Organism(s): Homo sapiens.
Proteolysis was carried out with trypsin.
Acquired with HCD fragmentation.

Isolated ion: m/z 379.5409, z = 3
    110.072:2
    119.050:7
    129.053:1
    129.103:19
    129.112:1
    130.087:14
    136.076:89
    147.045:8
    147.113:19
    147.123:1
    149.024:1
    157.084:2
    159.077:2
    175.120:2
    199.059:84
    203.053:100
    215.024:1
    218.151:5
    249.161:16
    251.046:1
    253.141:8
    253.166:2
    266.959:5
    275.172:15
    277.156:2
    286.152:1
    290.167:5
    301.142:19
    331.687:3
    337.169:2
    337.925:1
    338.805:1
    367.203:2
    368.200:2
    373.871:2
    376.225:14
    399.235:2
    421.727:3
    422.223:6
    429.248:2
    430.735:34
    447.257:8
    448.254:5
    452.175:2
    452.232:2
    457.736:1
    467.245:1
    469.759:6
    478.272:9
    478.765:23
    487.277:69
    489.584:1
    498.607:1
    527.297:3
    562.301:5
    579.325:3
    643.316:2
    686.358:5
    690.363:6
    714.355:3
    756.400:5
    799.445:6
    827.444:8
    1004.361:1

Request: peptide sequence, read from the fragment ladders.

Precursor: m/z 379.5409; charge: 3+; neutral mass: 1135.601 Da.

y ions in order from the C-terminus, measured from water plus a proton (19.018):
y1 147.113: +128.095 = K
y2 218.151: +71.038 = A
y3 275.172: +57.021 = G
y4 376.225: +101.053 = T
y5 447.257: +71.032 = A
Beyond the last y ion, up to the whole peptide (MH+): 689.35 = a stretch of undetermined residues

b series from the N-terminal end, starting value H+ (1.007):
b2 277.156: +276.149 = a gap that could be L/I + Y
b4 562.301: +285.145 = a gap that could be E + R, or V + W
b5 690.363: +128.062 = Q

Sequence with mass gaps: {276.149}{285.145}QATGAK.

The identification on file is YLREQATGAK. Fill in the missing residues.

Gap 276.149 -> YL (276.147)
Gap 285.145 -> RE (285.144)
Its calculated mass is 1135.599 Da, and the precursor gives 1135.601.

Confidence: 99%
Peak annotations:
y1+: 147.113
y2+: 218.151
y3+: 275.172
y4+: 376.225
y5+: 447.257
y8++: 430.735
y9++: 487.277
b2+: 277.156
b4+: 562.301
b5+: 690.363
y1-H2O+: 129.103
y1-NH3+: 130.087
y5-H2O+: 429.248
y8-H2O++: 421.727
y8-NH3++: 422.223
y9-H2O++: 478.272
y9-NH3++: 478.765
b5-NH3++: 337.169
a2+: 249.161
internal-TG: 159.077
internal-RE: 286.152
internal-LRE: 399.235
internal-LREQ: 527.297
imm(Y): 136.076